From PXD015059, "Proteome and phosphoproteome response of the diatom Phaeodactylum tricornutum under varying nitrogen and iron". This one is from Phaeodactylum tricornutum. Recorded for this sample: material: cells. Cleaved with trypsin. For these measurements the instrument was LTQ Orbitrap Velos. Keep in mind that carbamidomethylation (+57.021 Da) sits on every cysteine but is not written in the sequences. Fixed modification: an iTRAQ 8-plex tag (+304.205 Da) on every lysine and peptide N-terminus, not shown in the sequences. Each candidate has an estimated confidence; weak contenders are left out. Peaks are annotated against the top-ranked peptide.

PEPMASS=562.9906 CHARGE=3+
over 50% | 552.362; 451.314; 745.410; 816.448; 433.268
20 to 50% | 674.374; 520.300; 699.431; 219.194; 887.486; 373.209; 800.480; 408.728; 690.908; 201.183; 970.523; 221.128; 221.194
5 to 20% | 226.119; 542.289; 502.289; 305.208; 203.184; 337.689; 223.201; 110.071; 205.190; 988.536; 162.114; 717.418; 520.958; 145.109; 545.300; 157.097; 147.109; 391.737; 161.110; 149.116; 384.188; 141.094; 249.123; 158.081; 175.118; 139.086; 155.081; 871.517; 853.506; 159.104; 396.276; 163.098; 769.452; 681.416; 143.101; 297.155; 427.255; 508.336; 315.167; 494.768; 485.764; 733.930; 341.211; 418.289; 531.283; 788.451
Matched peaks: 552.36 y2, 451.31 y1, 745.41 b5, 816.45 b6, 433.27 b1, 674.37 b4, 520.30 b2, 699.43 y3, 887.49 b7, 800.48 y4, 970.52 b8-18, 221.13 int. TF-28, 226.12 int. PGA, 502.29 b2-18, 988.54 b8, 717.42 a5, 391.74 y4-18^2+, 249.12 int. TF, 155.08 int. PG, 871.52 y5, 853.51 y5-18, 681.42 y3-18, 297.16 int. PGAA, 427.26 y5-18^2+, 315.17 int. AAAT, 341.21 y3-18^2+, 788.45 a6
Putative peptide: QSPGAAATFTK (very high, 99%)
Formula: C61[13C]14H123N19[15N]2O22
Matched intensity: 61%
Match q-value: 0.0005
Protein match: ENTH domain-containing protein (PTTT1_LOCUS24079, A0A8J9S9L4)
Organism: Phaeodactylum tricornutum
Precursor neutral mass: 1685.950 Da
Stretches of unproven order: P3-G4